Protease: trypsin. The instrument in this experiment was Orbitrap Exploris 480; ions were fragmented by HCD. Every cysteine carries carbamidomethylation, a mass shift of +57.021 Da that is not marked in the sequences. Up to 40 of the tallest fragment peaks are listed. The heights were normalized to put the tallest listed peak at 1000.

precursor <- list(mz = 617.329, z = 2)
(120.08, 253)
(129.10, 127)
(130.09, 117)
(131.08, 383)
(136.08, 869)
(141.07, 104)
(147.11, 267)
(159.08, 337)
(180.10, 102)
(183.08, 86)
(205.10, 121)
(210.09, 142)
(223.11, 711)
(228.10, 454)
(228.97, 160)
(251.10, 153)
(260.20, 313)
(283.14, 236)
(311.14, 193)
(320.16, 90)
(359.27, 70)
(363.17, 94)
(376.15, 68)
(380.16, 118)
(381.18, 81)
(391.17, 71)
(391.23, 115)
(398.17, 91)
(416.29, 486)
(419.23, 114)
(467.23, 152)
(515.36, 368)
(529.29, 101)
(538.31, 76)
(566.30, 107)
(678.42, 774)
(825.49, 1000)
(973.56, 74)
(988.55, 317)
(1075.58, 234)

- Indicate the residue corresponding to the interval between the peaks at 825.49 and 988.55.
  Observed 163.06, residue mass 163.06, matched to tyrosine (Y).

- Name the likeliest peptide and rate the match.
  ASSYFYVGVIK
Confidence: high

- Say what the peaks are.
  147.11 -> y1; 260.20 -> y2; 359.27 -> y3; 416.29 -> y4; 515.36 -> y5; 678.42 -> y6; 825.49 -> y7; 988.55 -> y8; 1075.58 -> y9; 159.08 -> b2; 129.10 -> y1-H2O; 130.09 -> y1-NH3; 529.29 -> y9-H2O^2+; 141.07 -> b2-H2O; 228.10 -> b3-H2O; 391.17 -> b4-H2O; 131.08 -> a2; 223.11 -> internal SY-CO; 251.10 -> internal SY; 283.14 -> internal YF-CO; 311.14 -> internal YF; 320.16 -> internal YVG; 380.16 -> internal SYF-H2O; 398.17 -> internal SYF; 419.23 -> internal YVGV; 467.23 -> internal FYVG; 120.08 -> F immonium; 136.08 -> Y immonium

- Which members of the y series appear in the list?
  y1, y2, y3, y4, y5, y6, y7, y8 and y9.

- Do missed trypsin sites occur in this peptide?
  No missed cleavages.